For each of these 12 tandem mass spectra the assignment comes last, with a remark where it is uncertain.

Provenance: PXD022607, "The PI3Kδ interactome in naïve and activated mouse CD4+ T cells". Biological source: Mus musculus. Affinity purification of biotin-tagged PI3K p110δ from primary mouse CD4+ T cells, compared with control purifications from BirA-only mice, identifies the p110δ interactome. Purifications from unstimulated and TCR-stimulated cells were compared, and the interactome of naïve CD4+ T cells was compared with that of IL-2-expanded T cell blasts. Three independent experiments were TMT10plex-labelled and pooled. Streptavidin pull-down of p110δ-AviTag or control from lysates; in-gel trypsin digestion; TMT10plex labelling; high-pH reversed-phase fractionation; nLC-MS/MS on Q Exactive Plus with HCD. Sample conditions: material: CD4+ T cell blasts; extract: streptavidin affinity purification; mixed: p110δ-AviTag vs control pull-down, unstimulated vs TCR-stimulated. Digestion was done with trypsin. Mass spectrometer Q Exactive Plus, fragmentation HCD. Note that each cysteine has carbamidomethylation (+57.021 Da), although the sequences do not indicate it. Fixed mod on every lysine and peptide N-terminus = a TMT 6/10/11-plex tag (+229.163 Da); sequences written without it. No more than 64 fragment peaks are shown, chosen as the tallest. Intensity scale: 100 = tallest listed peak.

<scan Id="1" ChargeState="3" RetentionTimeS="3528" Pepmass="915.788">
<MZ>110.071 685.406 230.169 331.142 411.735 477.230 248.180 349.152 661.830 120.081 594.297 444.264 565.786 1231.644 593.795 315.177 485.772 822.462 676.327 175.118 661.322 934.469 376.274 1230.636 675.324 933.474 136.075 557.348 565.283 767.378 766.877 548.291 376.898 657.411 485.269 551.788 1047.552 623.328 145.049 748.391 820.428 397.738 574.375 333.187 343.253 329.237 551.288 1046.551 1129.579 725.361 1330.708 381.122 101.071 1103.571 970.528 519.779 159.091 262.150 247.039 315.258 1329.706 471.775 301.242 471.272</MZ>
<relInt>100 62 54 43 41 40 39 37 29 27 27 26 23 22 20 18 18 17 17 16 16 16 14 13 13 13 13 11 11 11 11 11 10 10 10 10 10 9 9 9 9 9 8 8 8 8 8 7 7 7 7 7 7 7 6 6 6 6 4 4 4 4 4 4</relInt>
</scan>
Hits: {"VDLQHFCGYVTM(ox)LNASSQLASR via the M+3 peak": "firm"}
Bonds covered: 15 of 21; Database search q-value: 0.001
Fragment annotation:
H immonium 110.071
b4 685.406
intact tag 230.169
b5++ 411.735
F immonium 120.081
b8++ 13C 594.297
b2 444.264
b7++ 13C 565.786
y12-CH4SO 13C 1231.644
b8++ 593.795
y3-H2O 315.177
b6++ 13C 485.772
b5 822.462
y1 175.118
y9 13C 934.469
y12-CH4SO 1230.636
b9++ 675.324
y9 933.474
Y immonium 136.075
b3 557.348
b7++ 565.283
b11-NH3++ 13C 767.378
b11-NH3++ 766.877
a4 657.411
b6++ 485.269
y10 13C 1047.552
y7 748.391
y3 333.187
b1 329.237
y10 1046.551
y13-CH4SO 13C 1330.708
int(CGY) 381.122
Q immonium 101.071
y2 262.150
y13-CH4SO 1329.706
a1 301.242

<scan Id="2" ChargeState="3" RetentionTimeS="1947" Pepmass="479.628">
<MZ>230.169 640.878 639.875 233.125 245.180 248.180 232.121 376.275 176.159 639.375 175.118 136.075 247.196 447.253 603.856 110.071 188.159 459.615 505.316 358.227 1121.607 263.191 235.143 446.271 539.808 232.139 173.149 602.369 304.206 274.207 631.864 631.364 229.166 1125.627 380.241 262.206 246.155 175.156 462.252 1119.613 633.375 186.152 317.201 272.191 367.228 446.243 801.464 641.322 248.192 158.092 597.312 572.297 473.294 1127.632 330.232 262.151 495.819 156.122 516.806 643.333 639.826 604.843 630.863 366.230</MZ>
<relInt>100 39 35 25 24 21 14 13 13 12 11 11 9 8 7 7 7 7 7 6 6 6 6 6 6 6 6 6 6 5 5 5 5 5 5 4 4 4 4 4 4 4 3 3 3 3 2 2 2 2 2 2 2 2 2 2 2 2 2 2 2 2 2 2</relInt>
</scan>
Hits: {"SIIM(ox)LQEK via the M+1 peak": "tentative"}
Fragment annotation:
intact tag 230.169
y1 376.275
y5++ 447.253
y2 505.316
y3 633.375
b1 317.201

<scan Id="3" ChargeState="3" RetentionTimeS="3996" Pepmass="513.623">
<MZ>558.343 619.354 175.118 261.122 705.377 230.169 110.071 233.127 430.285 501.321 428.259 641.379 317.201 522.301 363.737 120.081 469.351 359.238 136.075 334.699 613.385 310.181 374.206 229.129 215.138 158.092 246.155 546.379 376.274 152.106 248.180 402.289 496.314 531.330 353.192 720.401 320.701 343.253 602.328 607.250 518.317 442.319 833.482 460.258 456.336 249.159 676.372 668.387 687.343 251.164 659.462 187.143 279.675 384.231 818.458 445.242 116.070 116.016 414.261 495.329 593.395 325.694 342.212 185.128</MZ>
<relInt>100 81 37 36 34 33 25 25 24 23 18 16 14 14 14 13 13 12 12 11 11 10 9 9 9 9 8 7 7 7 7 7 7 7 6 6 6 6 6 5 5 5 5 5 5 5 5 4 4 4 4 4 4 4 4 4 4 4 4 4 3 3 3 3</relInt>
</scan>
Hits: {"SLAGM(ox)LTPYIAR via the M+1 peak": "firm"}
Bonds covered: 11 of 11; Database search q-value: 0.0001
Fragment annotation:
b4 558.343
y5 619.354
y1 175.118
int(PY) 261.122
b5 705.377
intact tag 230.169
int(PY-CO) 233.127
b2 430.285
b3 501.321
b5-CH4SO 641.379
b1 317.201
y4 522.301
y3 359.238
Y immonium 136.075
y5++ 310.181
int(PYI) 374.206
y2-NH3 229.129
int(LT) 215.138
y1-NH3 158.092
y2 246.155
a2 402.289
y6 720.401
y5-NH3 602.328
y7 833.482
int(LT-CO) 187.143
b6 818.458
int(PYIA) 445.242
y3-NH3 342.212
int(LA) 185.128

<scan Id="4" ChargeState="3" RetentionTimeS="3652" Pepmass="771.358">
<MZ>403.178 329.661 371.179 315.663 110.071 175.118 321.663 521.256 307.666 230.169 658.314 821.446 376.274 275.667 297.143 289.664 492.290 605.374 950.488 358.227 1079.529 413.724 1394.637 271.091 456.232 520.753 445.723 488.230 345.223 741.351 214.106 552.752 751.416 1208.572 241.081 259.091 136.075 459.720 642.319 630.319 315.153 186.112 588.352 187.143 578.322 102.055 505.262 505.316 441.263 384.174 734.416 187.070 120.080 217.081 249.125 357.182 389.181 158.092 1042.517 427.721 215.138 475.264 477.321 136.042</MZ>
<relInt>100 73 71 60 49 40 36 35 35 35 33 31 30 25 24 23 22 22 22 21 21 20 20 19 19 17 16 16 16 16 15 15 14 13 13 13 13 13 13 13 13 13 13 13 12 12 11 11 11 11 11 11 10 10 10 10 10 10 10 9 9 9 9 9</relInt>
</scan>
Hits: {"QM(diox)HM(ox)IGEEEESEIFGLR": "good"}
Bonds covered: 15 of 16; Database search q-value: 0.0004
Fragment annotation:
b4++ 403.178
b3++ 329.661
H immonium 110.071
y1 175.118
b2 521.256
intact tag 230.169
b3 658.314
y7 821.446
y4 492.290
y5 605.374
y8 950.488
b1 358.227
y9 1079.529
y12 1394.637
b6++ 488.230
y3 345.223
b4-CH4SO 741.351
b7++ 552.752
y10 1208.572
int(EE-H2O) 241.081
int(EE) 259.091
b5++ 459.720
a3 630.319
y5-NH3 588.352
E immonium 102.055
y6 734.416
int(GE) 187.070
F immonium 120.080
int(ES) 217.081
y1-NH3 158.092
y4-NH3 475.264

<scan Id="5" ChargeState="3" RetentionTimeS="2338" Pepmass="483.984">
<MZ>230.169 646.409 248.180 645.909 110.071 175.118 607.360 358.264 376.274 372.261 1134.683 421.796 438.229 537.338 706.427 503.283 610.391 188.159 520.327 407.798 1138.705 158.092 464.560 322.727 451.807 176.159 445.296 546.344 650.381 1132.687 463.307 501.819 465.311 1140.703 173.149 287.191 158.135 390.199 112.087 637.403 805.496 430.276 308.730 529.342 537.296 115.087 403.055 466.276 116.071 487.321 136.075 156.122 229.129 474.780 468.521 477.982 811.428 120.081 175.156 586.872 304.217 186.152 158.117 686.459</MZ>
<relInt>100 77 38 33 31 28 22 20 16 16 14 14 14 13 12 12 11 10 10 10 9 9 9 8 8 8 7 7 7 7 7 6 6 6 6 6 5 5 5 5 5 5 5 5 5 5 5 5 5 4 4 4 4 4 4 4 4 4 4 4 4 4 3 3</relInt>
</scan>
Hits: {"GKVVSGSK via the M+1 peak": "firm"}
Bonds covered: 7 of 7; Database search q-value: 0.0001
Fragment annotation:
intact tag 230.169
y4 607.360
y1-H2O 358.264
y1 376.274
b3++ 372.261
b4++ 421.796
b7++ 537.338
y5 706.427
y3 520.327
b2++ 322.727
y2-H2O 445.296
y2 463.307
b5++ 465.311
b1 287.191
y6 805.496

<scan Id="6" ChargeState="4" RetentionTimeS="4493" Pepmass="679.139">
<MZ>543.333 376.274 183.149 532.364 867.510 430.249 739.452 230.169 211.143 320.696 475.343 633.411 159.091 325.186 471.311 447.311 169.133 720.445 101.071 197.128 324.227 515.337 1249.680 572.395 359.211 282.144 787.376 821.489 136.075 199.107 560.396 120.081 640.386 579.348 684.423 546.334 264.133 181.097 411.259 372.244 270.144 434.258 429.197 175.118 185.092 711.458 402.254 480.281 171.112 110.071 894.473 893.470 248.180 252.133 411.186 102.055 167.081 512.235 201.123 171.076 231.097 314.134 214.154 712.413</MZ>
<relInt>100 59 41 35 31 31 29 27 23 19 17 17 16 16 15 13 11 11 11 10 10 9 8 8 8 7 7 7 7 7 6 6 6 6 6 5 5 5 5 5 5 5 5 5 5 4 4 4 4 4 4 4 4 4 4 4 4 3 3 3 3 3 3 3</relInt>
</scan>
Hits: {"EAIPVQPILSSVPTTETSTGVK via the M+1 peak": "firm"}
Bonds covered: 13 of 21; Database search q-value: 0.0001
Fragment annotation:
b3 543.333
y1 376.274
int(IP-CO) 183.149
y3 532.364
b6 867.510
b2 430.249
b5 739.452
intact tag 230.169
int(IP) 211.143
y2 475.343
y4 633.411
int(PVQ) 325.186
int(PV-CO) 169.133
y5 720.445
Q immonium 101.071
int(PV) 197.128
int(PIL) 324.227
a3 515.337
y10 1249.680
b1 359.211
y6 821.489
int(PT) 199.107
b4 640.386
int(PT-H2O) 181.097
int(PILS) 411.259
int(PTTE) 429.197
a5 711.458
a2 402.254
int(PT-CO) 171.112
E immonium 102.055
int(LS) 201.123
int(TE) 231.097

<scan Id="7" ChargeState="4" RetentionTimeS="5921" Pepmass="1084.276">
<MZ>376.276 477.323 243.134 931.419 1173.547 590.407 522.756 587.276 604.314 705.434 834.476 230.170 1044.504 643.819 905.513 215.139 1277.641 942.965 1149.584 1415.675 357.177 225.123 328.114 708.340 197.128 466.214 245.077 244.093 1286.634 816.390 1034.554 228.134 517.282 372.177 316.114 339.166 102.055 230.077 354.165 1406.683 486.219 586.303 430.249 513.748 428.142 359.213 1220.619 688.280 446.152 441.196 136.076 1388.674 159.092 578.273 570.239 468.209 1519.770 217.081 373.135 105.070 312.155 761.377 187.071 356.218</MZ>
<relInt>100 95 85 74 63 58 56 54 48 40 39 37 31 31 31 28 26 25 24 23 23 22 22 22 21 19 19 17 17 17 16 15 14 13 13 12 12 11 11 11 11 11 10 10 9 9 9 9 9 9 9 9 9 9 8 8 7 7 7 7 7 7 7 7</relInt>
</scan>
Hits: {"EASSPDDLELELENLEINDDTLELEGADEAEDLTK via the M+1 peak": "good"}
Bonds covered: 22 of 34; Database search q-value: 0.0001
Fragment annotation:
y1 376.276
y2 477.323
int(LE) 243.134
b7 931.419
b9 1173.547
y3 590.407
b4 604.314
y4 705.434
y5 834.476
intact tag 230.170
b8 1044.504
y6 905.513
int(TL) 215.139
y10 1277.641
y8 1149.584
b11 1415.675
int(LEN) 357.177
int(LE-H2O) 225.123
int(PDD) 328.114
int(TL-H2O) 197.128
int(DE) 245.077
int(EN) 244.093
b10 1286.634
b6 816.390
y7 1034.554
int(NL) 228.134
b3 517.282
int(ELE) 372.177
int(ADE) 316.114
int(LEN-H2O) 339.166
E immonium 102.055
int(ND) 230.077
int(ELE-H2O) 354.165
y11 1406.683
int(ELEN) 486.219
b4-H2O 586.303
b2 430.249
b1 359.213
y9 1220.619
int(NDDT) 446.152
int(PDDL) 441.196
y11-H2O 1388.674
int(PDDLE) 570.239
y12 1519.770
int(DT) 217.081
int(EGAD) 373.135
int(EG) 187.071
int(LEL) 356.218

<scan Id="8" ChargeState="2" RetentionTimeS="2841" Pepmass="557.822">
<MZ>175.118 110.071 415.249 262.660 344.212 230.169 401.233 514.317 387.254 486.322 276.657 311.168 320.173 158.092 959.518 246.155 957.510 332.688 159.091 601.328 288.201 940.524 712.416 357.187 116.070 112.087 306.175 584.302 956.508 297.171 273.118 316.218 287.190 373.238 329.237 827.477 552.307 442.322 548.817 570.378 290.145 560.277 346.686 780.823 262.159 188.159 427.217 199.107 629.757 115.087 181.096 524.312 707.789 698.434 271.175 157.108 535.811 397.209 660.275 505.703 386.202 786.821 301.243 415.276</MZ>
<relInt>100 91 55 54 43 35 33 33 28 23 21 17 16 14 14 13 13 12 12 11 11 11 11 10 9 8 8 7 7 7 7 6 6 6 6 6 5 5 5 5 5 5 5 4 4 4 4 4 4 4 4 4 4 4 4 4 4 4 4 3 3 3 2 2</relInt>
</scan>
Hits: {"GNIPTLN(deam)R": "firm"}
Bonds covered: 6 of 7; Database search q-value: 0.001
Fragment annotation:
y1 175.118
intact tag 230.169
b2 401.233
b3 514.317
a3 486.322
y1-NH3 158.092
y5 601.328
b7 940.524
b5 712.416
R-NH3 immonium 112.087
y5-NH3 584.302
y2-NH3 273.118
b1 287.190
a2 373.238
precursor-H2O++ 548.817
y2 290.145
int(PTLN(deam)) 427.217
y1-H2O 157.108
y3-NH3 386.202

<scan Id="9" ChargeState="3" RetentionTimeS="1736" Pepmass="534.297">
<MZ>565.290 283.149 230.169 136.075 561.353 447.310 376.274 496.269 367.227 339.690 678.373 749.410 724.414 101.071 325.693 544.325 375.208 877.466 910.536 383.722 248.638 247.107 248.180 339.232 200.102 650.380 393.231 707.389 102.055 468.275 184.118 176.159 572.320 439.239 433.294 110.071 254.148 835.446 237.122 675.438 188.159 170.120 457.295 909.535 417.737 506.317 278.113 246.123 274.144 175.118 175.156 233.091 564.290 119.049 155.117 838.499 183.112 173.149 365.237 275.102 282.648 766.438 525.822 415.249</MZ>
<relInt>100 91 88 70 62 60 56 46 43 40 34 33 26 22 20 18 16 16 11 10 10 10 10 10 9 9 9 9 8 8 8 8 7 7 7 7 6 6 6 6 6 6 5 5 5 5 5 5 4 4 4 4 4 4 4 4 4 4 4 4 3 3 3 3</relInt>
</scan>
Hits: {"HES(-h2o)LAQYNAK": "good"}
Bonds covered: 9 of 9; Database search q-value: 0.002
Fragment annotation:
b3 565.290
b3++ 283.149
intact tag 230.169
Y immonium 136.075
y3 561.353
y2 447.310
y1 376.274
b2 496.269
b1 367.227
b4++ 339.690
b4 678.373
b5 749.410
y4 724.414
Q immonium 101.071
y3-NH3 544.325
b5++ 375.208
b6 877.466
b2++ 248.638
a1 339.232
int(AQ) 200.102
a4 650.380
y4-NH3 707.389
E immonium 102.055
a2 468.275
b1++ 184.118
b6++ 439.239
H immonium 110.071
int(S(-h2o)LA) 254.148
y5-NH3 835.446
int(YN) 278.113
b3-H2O++ 274.144
int(S(-h2o)L-CO) 155.117
int(S(-h2o)L) 183.112

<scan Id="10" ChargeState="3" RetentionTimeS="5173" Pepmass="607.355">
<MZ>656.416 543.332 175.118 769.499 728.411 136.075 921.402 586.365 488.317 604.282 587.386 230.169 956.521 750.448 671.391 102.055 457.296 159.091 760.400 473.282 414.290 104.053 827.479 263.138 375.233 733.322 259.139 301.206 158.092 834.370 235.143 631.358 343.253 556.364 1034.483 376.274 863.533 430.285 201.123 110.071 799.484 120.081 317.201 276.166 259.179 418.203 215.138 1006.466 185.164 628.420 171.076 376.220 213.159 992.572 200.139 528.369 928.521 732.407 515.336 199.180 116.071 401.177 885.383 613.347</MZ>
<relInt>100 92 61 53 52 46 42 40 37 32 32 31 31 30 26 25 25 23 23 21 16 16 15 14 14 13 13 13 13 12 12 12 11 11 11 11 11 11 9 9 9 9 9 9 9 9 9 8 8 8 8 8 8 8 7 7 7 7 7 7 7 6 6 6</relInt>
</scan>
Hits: {"LNVDGVEIYVIVTR via the M+1 peak": "firm"}
Bonds covered: 13 of 13; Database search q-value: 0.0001
Fragment annotation:
y1 175.118
b5 728.411
Y immonium 136.075
y4 488.317
y5 587.386
intact tag 230.169
b7 956.521
y6 750.448
b4 671.391
E immonium 102.055
b2 457.296
b6 827.479
y3 375.233
y2-NH3 259.139
y1-NH3 158.092
b1 343.253
b3 556.364
y7 863.533
a6 799.484
y2 276.166
int(IYV) 376.220
y8 992.572
a3 528.369
a7 928.521

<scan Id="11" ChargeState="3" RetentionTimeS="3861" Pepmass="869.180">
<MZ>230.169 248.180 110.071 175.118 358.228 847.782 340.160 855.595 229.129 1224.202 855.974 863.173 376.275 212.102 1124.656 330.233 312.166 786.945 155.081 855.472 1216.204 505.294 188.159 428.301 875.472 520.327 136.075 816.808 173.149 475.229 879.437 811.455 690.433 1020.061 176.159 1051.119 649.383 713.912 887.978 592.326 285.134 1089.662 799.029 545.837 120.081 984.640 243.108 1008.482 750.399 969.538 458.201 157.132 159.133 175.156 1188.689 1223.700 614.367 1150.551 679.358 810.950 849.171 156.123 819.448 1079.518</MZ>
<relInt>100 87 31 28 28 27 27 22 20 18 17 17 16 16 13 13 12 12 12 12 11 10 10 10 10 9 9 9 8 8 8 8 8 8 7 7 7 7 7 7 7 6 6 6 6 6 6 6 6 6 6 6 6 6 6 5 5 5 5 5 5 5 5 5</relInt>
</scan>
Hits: {"QFSSAEEAALKEPIIKR via the M+1 peak": "firm"}
Bonds covered: 12 of 16; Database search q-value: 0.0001
Fragment annotation:
intact tag 230.169
y1 175.118
b1 358.228
y5 855.595
precursor-NH3+++ 863.173
a1 330.233
b2 505.294
y5++ 428.301
b12++ 875.472
b6 879.437
b11++ 13C 811.455
b3 592.326
y10++ 799.029
F immonium 120.081
y6 984.640
b7 1008.482
b5 750.399
b9 1150.551
b4 679.358
b11++ 810.950
b8 1079.518

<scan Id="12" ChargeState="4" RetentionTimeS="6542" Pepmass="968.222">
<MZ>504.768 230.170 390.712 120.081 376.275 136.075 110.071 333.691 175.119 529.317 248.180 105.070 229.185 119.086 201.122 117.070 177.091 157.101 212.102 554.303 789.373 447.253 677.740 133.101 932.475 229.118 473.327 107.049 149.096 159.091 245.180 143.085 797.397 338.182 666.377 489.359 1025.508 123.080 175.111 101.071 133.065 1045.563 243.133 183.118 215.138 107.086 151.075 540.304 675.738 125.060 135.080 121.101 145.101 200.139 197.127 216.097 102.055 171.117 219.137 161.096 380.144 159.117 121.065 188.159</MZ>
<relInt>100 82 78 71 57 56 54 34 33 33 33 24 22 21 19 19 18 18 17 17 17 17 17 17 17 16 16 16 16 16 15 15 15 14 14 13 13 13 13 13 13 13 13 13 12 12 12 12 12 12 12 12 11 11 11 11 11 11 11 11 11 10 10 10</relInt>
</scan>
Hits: {"M(ox)NPNSPSITYDISQLFDFIDDLADLSCLVYR via the M+2 peak": "tentative"}
Fragment annotation:
intact tag 230.170
F immonium 120.081
Y immonium 136.075
y1 175.119
b5 789.373
y6 797.397
y2 338.182
y8 1025.508
Q immonium 101.071